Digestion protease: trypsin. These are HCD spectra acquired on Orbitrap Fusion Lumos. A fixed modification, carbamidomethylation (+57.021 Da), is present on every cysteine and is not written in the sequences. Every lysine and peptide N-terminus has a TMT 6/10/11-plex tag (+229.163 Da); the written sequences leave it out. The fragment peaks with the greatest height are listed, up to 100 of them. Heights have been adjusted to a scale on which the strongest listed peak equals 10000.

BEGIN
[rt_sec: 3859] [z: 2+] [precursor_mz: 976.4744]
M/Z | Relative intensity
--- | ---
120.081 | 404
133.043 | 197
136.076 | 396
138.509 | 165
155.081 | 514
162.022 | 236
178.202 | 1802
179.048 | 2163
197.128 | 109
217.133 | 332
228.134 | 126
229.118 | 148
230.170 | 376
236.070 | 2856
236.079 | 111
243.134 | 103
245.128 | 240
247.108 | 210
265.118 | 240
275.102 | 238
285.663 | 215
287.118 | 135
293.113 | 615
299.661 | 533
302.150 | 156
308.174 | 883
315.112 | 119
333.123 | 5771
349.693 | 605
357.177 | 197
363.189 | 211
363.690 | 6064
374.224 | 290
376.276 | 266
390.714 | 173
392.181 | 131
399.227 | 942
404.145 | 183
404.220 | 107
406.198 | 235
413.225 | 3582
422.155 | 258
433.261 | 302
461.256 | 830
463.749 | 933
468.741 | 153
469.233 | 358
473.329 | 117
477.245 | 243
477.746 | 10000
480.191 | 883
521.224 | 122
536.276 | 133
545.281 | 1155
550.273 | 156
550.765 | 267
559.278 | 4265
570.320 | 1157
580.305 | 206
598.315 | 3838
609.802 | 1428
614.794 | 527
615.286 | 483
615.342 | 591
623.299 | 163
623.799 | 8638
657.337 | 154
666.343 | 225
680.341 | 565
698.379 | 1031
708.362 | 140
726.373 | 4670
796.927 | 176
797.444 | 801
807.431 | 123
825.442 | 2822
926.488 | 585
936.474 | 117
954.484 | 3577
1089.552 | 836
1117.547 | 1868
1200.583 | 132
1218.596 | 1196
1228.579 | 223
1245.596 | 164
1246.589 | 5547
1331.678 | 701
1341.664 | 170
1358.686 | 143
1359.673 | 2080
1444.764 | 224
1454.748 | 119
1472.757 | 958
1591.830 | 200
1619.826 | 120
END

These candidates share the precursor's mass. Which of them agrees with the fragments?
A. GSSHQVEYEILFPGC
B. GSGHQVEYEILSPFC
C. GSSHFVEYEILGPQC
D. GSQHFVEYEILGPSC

A

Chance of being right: 0.99
Matched peaks:
120.08 → imm. F
133.04 → imm. C(cam)
136.08 → imm. Y
155.08 → internal PG
179.05 → y1
217.13 → internal FP-CO
228.13 → internal QV
229.12 → internal VE
230.17 → tag ion
236.07 → y2
243.13 → internal EI
245.13 → internal FP
265.12 → internal EY-CO
275.10 → internal EY-H2O
293.11 → internal EY
302.15 → internal FPG
315.11 → y3-H2O
333.12 → y3
357.18 → internal QVE
374.22 → b2
392.18 → internal VEY
404.15 → internal EYE-H2O
406.20 → internal YEI
422.16 → internal EYE
433.26 → a3
461.26 → b3
468.74 → b7-H2O++
469.23 → b7-NH3++
477.75 → b7++
480.19 → y4
521.22 → internal VEYE
550.27 → b8-H2O++
550.77 → b8-NH3++
559.28 → b8++
570.32 → a4
580.31 → b4-H2O
598.32 → b4
614.79 → b9-H2O++
615.29 → b9-NH3++
623.80 → b9++
680.34 → b10++
698.38 → a5
708.36 → b5-H2O
726.37 → b5
797.44 → a6
807.43 → b6-H2O
825.44 → b6
926.49 → a7
936.47 → b7-H2O
954.48 → b7
1089.55 → a8
1117.55 → b8
1218.60 → a9
1228.58 → b9-H2O
1246.59 → b9
1331.68 → a10
1341.66 → b10-H2O
1359.67 → b10
1444.76 → a11
1454.75 → b11-H2O
1472.76 → b11
1591.83 → a12
1619.83 → b12